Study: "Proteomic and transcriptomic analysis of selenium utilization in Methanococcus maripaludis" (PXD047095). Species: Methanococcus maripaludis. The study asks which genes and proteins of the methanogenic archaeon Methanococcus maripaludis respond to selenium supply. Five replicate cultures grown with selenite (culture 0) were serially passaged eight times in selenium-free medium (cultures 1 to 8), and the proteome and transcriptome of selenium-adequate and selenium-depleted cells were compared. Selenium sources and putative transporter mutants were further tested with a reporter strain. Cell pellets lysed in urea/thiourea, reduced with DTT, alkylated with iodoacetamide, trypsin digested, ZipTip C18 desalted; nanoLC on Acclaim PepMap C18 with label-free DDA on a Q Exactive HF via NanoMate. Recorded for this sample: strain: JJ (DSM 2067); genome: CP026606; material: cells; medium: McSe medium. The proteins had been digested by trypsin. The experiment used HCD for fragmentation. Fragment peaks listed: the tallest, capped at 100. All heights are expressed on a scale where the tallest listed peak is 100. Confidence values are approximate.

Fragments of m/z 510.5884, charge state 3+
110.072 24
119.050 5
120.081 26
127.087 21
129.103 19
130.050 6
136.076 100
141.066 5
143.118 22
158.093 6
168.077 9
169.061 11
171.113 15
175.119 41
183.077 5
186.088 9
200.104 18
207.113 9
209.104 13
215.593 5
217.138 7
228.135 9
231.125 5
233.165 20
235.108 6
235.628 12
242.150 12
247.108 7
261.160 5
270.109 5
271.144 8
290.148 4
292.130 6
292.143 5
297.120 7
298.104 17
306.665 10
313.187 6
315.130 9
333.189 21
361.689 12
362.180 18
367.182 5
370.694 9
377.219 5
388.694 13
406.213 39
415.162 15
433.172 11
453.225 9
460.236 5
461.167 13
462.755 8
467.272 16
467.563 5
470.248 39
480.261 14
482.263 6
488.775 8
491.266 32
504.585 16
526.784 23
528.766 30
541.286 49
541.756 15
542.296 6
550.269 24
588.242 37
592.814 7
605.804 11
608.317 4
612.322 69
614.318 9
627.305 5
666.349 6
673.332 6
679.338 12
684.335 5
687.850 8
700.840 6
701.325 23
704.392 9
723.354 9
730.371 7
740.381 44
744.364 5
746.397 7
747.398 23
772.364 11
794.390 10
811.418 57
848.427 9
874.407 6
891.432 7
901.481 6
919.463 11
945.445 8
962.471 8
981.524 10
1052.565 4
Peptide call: QGEYAGIAQAAHSAR
Confidence: 99%
Modifications: none
Cleavage: one end was not made by the enzyme
Stretches of unproven order: Q1-G2, S13-A14
Peak assignments: Imm-H (110.072), Imm-Y (136.076), int(GI-CO) (143.118), a2 (158.093), b2-H2O (168.077), b2-NH3 (169.061), int(GI) (171.113), y1 (175.119), b2 (186.088), int(AQ) (200.104), int(YA-CO) (207.113), int(AH) (209.104), int(YA) (235.108), y4^2 (235.628), int(AGI) (242.150), y5^2 (271.144), int(YAG) (292.130), b3-H2O (297.120), b3-NH3 (298.104), y6^2 (306.665), int(IAQ) (313.187), b3 (315.130), y3 (333.189), y7-H2O^2 (361.689), y7-NH3^2 (362.180), y7^2 (370.694), y8^2 (406.213), y4-NH3 (453.225), b4-NH3 (461.167), y9^2 (462.755), y4 (470.248), y10-H2O^2 (482.263), y10^2 (491.266), prec-H2O^3 (504.585), y11^2 (526.784), y5 (541.286), b6-H2O (588.242), y12^2 (608.317), y6 (612.322), b7-H2O (701.325), y7-NH3 (723.354), y7 (740.381), b8-H2O (772.364), y8-NH3 (794.390), y8 (811.418), y10 (981.524), y11 (1052.565)